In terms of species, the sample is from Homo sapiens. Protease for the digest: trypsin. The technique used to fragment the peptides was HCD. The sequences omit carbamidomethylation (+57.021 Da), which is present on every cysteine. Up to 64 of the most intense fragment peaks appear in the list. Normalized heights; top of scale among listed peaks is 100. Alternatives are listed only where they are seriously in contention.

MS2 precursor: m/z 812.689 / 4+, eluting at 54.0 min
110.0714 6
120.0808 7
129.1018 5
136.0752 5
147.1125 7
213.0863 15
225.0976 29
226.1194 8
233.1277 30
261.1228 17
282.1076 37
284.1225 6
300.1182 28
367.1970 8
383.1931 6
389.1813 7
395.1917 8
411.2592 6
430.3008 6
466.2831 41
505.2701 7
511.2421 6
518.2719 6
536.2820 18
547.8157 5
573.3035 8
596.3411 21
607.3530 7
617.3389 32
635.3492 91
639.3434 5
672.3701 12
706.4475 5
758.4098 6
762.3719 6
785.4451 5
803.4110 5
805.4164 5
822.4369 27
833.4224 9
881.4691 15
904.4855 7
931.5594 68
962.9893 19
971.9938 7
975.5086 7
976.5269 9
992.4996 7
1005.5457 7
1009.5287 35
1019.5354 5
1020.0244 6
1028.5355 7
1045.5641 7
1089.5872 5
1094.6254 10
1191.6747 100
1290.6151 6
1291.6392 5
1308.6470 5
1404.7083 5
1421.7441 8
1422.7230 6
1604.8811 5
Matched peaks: 147.1125 -> y1, 430.3008 -> y4, 706.4475 -> y6, 931.5594 -> y8, 466.2831 -> y8++, 1094.6254 -> y9, 547.8157 -> y9++, 1191.6747 -> y10, 596.3411 -> y10++, 225.0976 -> b2, 536.2820 -> b5, 635.3492 -> b6, 904.4855 -> b9, 758.4098 -> b15++, 822.4369 -> b16++, 971.9938 -> b19++, 1028.5355 -> b20++, 129.1018 -> y1-H2O, 518.2719 -> b5-H2O, 617.3389 -> b6-H2O, 962.9893 -> b19-H2O++, 1019.5354 -> b20-H2O++, 1020.0244 -> b20-NH3++, 607.3530 -> a6, 213.0863 -> int(PD), 226.1194 -> int(QP), 233.1277 -> int(PY-CO), 261.1228 -> int(PY), 282.1076 -> int(PDS-H2O), 284.1225 -> int(PDA), 300.1182 -> int(PDS), 383.1931 -> int(PDAV), 389.1813 -> int(YPQ), 411.2592 -> int(PTLV), 573.3035 -> int(PQYLA), 672.3701 -> int(PQYLAV), 110.0714 -> imm(H), 136.0752 -> imm(Y)
Hits:
* HSPTLVPTATKPDAVQPDSLPYPQYLAVIK at M+1 (confidence 90%)
PTMs: none
Molecular formula: C150H236N36O44
Calculated monoisotopic mass: 3245.7336 Da
Share of listed intensity explained: 78%
Source protein: Mediator of RNA polymerase II transcription subunit 29 (MED29, Q9NX70)
Position in protein: 136-165
Measured neutral mass: 3246.727 Da (M+1 peak)
Residues whose order the peaks leave open: H1-S2, P3-L5, P7-A9, T10-V15, P17-S19, P23-Q24, Y25-L26, A27-I29